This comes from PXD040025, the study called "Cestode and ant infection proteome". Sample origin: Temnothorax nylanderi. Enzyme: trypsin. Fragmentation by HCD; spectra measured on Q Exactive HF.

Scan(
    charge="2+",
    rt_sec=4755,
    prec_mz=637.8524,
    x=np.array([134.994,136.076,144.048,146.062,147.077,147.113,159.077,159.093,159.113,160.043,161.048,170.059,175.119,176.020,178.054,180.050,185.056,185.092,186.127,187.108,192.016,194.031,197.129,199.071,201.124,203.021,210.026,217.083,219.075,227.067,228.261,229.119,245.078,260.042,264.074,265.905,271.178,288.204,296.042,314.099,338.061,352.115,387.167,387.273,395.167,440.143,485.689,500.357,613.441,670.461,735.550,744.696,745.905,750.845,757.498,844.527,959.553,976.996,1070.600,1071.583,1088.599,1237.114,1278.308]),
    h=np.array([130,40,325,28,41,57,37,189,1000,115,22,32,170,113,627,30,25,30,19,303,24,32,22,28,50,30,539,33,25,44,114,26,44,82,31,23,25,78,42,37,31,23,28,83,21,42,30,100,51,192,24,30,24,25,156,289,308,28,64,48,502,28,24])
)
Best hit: SVEDSSGLLVIR (0.99)
PTMs: none
Chemical formula: C54H95N15O20
Matched intensity: 51%
Bond coverage: 10 of 11
Peaks accounted for:
159.113: a2
1088.599: y10
959.553: y9
187.108: b2
844.527: y8
670.461: y6
175.119: y1
757.498: y7
500.357: y4
387.273: y3
288.204: y2
613.441: y5
201.124: int VE-CO
245.078: int ED
227.067: int ED-H2O
217.083: int ED-CO
229.119: int VE
271.178: y2-NH3